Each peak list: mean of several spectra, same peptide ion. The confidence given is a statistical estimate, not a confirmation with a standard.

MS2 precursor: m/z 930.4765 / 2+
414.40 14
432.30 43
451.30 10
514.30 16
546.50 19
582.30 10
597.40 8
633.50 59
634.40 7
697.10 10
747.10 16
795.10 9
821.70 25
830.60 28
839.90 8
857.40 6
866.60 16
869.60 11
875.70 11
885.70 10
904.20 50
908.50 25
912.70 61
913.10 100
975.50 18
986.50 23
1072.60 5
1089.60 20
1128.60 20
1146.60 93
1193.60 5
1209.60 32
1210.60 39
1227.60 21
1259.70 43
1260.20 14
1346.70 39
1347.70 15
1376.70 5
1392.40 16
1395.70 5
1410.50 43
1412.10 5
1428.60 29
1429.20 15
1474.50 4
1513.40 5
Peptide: VTQGQSLGNTQISNPTSK 0.99
Modified residues: none | Chemical formula: C76H130N24O30 | Calculated monoisotopic mass: 1858.9385 Da | Share of listed intensity explained: 52%
Annotation: y(4) 432.30, b(5) 514.30, y(5) 546.50, y(6) 633.50, y(6) M+1 634.40, y(16)++ 830.60, y(9) 975.50, b(10) 986.50, y(10)-NH3 1072.60, y(10) 1089.60, y(11)-H2O 1128.60, y(11) 1146.60, b(12)-H2O 1209.60, b(12)-NH3 1210.60, b(12) 1227.60, y(12) 1259.70, y(13) 1346.70, y(13) M+1 1347.70, b(14) 1428.60

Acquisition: Organism(s): Schizosaccharomyces pombe. The technique used to fragment the peptides was CID. The fragment scans are low resolution (about ±0.5 m/z).